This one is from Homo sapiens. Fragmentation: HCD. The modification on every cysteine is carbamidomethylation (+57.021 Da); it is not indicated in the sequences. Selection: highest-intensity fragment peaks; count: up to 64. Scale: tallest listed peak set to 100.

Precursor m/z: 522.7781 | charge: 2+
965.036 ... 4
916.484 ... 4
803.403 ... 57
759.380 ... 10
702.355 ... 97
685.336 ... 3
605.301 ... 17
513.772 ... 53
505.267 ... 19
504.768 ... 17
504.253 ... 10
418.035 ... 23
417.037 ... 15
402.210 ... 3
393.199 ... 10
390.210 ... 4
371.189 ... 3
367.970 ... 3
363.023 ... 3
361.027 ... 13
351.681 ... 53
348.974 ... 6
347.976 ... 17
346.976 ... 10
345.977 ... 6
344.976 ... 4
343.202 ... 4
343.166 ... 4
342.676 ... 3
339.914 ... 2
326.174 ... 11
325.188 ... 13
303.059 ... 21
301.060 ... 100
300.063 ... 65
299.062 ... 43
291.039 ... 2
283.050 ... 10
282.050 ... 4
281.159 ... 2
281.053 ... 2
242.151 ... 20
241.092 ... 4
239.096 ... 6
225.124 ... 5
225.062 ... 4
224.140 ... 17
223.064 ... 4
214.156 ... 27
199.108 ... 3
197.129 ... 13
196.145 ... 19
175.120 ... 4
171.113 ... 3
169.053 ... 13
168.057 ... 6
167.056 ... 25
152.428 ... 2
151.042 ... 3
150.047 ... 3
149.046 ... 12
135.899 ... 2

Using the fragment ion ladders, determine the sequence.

Precursor m/z = 522.7781, charge = 2+, neutral mass = 1043.542 Da.

y ions read from the C-terminal end; the starting point is water plus a proton (19.018):
y1 175.120: +156.102 = R
y3 390.210: +215.090 = tentatively N + T, or Q + S, order unknown
y4 504.253: +114.043 = N
y5 605.301: +101.048 = T
y6 702.355: +97.054 = P
y7 803.403: +101.048 = T
y8 916.484: +113.081 = L/I
Last y ion to whole peptide (MH+): 128.06 = Q

b ions: N-terminus first, starting mass one proton (1.007):
b2 242.151: +241.144 = tentatively L/I + Q, order unknown
b3 343.202: +101.051 = T

That gives QLTPTN{215.090}R; these steps do not settle the rest. Leu and Ile weigh the same, so both are written L.

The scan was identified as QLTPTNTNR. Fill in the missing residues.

215.090: TN, 215.091 by calculation
Whole peptide: calculated 1043.536 Da, measured 1043.542.

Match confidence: 0.99
Explained peaks: 702.355 -> y(6), 803.403 -> y(7), 513.772 -> parent-18^2, 351.681 -> y(6)^2, 214.156 -> a(2), 242.151 -> b(2), 224.140 -> b(2)-18, 605.301 -> y(5), 325.188 -> b(3)-18, 326.174 -> b(3)-17, 504.253 -> y(4), 393.199 -> y(7)-18^2, 225.124 -> b(2)-17, 175.120 -> y(1), 343.166 -> y(6)-17^2, 916.484 -> y(8), 390.210 -> y(3), 343.202 -> b(3), 171.113 -> internal TP-28, 199.108 -> internal TP, 342.676 -> y(6)-18^2